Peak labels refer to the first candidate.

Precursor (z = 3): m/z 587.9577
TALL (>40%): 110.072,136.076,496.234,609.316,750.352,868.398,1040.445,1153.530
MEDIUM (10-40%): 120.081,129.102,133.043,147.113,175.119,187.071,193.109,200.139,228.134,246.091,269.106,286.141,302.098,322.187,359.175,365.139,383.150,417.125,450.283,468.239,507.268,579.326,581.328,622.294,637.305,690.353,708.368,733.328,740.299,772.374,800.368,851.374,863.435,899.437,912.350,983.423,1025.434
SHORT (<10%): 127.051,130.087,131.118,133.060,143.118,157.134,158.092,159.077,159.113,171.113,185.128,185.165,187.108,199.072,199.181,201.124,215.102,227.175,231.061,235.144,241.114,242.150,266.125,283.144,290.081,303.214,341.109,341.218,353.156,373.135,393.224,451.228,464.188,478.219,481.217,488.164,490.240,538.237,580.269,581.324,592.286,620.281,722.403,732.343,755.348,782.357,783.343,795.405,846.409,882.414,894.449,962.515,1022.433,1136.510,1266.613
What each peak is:
ion	m/z
y1	175.119
y2	322.187
y3	393.224
y4	507.268
y5	622.294
y6	750.352
y7	863.435
b3	353.156
b4	481.217
b4 2+	241.114
b5	538.237
b6	637.305
b7	800.368
b8	899.437
y1-NH3	158.092
y4-NH3	490.240
y6-H2O	732.343
y6-NH3	733.328
y7-NH3	846.409
b2-NH3	199.072
b4-NH3	464.188
b6-NH3	620.281
b7-H2O	782.357
b7-NH3	783.343
b8-NH3	882.414
a7	772.374
int VLQ	341.218
imm H	110.072
imm F	120.081
imm Y	136.076
Ranked matches:
  TNHQGVYVLQDNAFR, 0.99
Calculated mass: 1760.8594 Da; Error: -4.6 ppm; Intensity explained: 37%; Bond coverage: 12 of 14; Stretches of unproven order: T1-H3

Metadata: Organisms in this study: Spodoptera frugiperda and Trichoplusia ni. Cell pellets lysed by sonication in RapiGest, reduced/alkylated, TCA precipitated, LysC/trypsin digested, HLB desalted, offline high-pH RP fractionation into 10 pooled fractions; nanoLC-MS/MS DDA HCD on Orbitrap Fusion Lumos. Conditions of this sample: strain: Sf21; material: cells; extract: tryptic peptides, high pH reversed-phase prefractionated; method: MaxQuant Andromeda peak list, HCD FTMS. Protease: trypsin. Fragment m/z values are singly charged equivalents where a charge could be assigned, and as recorded otherwise.